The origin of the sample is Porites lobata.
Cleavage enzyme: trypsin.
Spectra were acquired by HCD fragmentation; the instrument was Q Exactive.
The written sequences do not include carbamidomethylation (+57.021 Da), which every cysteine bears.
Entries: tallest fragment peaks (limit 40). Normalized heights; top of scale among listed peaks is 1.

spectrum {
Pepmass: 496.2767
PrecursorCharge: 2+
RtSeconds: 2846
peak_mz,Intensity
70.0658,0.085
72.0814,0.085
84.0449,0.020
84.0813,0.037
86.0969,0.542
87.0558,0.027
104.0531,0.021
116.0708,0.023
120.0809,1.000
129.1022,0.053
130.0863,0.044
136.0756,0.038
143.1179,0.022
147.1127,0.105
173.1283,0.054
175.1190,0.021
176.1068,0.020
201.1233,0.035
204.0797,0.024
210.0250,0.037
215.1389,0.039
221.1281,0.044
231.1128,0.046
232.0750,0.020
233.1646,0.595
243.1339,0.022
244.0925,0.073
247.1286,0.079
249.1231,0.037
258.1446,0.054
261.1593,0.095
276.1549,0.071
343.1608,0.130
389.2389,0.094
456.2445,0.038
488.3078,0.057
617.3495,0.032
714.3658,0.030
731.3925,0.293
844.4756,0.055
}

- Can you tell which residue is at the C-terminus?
  That is lysine (K).

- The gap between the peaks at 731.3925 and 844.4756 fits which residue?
  The distance between the peaks is 113.0831, which fits the residue mass of leucine or isoleucine (L/I), 113.0841.

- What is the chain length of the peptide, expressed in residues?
  Residues: 8.

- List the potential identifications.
  * FLNEVIEK | 0.99

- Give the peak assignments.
  120.0809  imm. F
233.1646  a2+
86.0969  imm. L/I
731.3925  y6+
343.1608  internal NEV
147.1127  y1+
261.1593  b2+
389.2389  y3+
72.0814  imm. V
244.0925  internal NE
276.1549  y2+
488.3078  y4+
844.4756  y7+
258.1446  y2-H2O+
129.1022  y1-H2O+
130.0863  y1-NH3+
215.1389  internal IE-CO
456.2445  internal LNEV
84.0813  imm. K-NH3
617.3495  y5+
714.3658  y6-NH3+
87.0558  imm. N
243.1339  internal IE
84.0449  imm. E-H2O

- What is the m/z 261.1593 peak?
  The peak at m/z 261.1593 is the ion b2+, which here means the first 2 residues (FL), charge 1+.

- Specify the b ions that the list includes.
  b2.

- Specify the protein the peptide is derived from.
  Uncharacterized protein (PLOB_00010255, A0ABN8QS66), residues 143 to 150.